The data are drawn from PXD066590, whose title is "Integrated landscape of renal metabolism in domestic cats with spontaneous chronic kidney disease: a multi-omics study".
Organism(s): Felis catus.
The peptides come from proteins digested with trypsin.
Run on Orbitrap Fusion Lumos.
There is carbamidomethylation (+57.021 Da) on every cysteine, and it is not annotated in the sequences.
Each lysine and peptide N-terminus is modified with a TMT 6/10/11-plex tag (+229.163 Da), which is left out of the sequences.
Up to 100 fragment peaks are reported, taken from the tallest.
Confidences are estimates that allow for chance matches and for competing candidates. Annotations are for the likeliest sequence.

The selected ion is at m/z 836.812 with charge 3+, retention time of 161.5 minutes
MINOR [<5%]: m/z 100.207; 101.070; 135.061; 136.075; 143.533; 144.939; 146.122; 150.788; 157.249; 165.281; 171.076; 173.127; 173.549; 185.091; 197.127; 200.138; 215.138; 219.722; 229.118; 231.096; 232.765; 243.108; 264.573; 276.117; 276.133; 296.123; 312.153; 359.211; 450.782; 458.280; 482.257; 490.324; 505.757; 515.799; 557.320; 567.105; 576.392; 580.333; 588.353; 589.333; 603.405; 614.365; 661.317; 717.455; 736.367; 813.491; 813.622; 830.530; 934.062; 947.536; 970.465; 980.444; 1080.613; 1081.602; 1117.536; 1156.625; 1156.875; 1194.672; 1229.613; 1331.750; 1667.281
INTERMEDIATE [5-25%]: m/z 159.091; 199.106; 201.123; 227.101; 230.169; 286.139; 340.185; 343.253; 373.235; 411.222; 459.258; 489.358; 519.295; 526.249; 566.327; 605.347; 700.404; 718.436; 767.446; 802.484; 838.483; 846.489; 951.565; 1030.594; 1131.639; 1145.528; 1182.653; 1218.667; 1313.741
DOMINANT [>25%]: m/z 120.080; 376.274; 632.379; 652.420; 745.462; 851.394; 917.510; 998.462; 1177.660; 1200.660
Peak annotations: {"Y immonium": 136.075, "int. SI-CO": 173.127, "int. TI-H2O": 197.127, "int. PE-CO": 199.106, "int. SI": 201.123, "int. TI": 215.138, "int. PE": 227.101, "int. DI": 229.118, "intact tag": 230.169, "int. LGD": 286.139, "int. IPE": 340.185, "y1": 376.274, "int. PELA": 411.222, "y2": 489.358, "b3": 519.295, "int. PELAD": 526.249, "y8-H2O++": 580.333, "y8++": 589.333, "b4-H2O": 614.365, "b4": 632.379, "y3": 652.420, "b5": 745.462, "y4": 767.446, "b6": 802.484, "y5": 838.483, "b7": 917.510, "y6": 951.565, "b8": 1030.594, "y7": 1080.613, "b9": 1131.639, "y8": 1177.660, "b10-H2O": 1200.660, "b10": 1218.667, "b11-H2O": 1313.741, "b11": 1331.750}
Best candidate: TSTILGDITSIPELADYIK
Confidence: confident
Source protein: PH domain-containing protein (FERMT2, A0ABI7WSG6); Position in protein: 373-391; Organism: Felis catus; Neutral mass: 2507.414 Da